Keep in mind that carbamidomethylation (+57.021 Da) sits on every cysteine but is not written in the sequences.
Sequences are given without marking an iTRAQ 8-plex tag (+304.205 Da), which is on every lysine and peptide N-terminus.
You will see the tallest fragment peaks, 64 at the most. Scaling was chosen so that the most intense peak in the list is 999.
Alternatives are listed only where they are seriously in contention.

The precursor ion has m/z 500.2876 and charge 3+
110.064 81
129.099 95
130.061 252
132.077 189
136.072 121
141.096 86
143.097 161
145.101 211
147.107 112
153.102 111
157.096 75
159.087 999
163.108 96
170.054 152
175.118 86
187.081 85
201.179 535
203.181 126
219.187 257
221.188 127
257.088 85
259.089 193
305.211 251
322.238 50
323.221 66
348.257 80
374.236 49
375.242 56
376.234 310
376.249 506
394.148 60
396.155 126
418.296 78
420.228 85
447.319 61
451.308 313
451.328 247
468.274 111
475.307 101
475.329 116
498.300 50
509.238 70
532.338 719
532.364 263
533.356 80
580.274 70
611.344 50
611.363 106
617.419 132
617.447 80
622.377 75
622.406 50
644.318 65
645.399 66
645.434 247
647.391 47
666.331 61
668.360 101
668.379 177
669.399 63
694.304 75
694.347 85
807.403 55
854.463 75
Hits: {"AVGIWGCK": "90%"}
Cleavages seen: 5 of 7
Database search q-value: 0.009
Residues whose order the peaks leave open: V2-G3, C7-K8
Peak annotations:
110.064 81 ?
129.099 95 ?
130.061 252 ?
132.077 189 ?
136.072 121 ?
141.096 86 ?
143.097 161 ?
145.101 211 ?
147.107 112 ?
153.102 111 ?
157.096 75 ?
159.087 999 ?
163.108 96 ?
170.054 152 ?
175.118 86 ?
187.081 85 ?
201.179 535 ?
203.181 126 ?
219.187 257 ?
221.188 127 ?
257.088 85 ?
259.089 193 ?
305.211 251 ?
322.238 50 ?
323.221 66 ?
348.257 80 a1
374.236 49 ?
375.242 56 ?
376.234 310 ?
376.249 506 b1
394.148 60 ?
396.155 126 ?
418.296 78 ?
420.228 85 ?
447.319 61 a2
451.308 313 ?
451.328 247 ?
468.274 111 ?
475.307 101 ?
475.329 116 ?
498.300 50 ?
509.238 70 ?
532.338 719 b3
532.364 263 ?
533.356 80 ?
580.274 70 ?
611.344 50 y2
611.363 106 ?
617.419 132 ?
617.447 80 ?
622.377 75 ?
622.406 50 ?
644.318 65 ?
645.399 66 ?
645.434 247 b4
647.391 47 ?
666.331 61 ?
668.360 101 ?
668.379 177 y3
669.399 63 ?
694.304 75 ?
694.347 85 ?
807.403 55 ?
854.463 75 y4

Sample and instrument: The specimen is from Arachis hypogaea. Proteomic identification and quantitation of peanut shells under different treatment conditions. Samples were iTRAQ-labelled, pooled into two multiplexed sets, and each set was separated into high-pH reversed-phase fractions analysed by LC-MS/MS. Sample conditions: run type: fraction series; material: shell; extract: high-pH reversed-phase peptide fraction; itraq channels: mixed treatment conditions. Enzymatic digestion was performed using trypsin. Tandem mass spectra were obtained on TripleTOF 5600.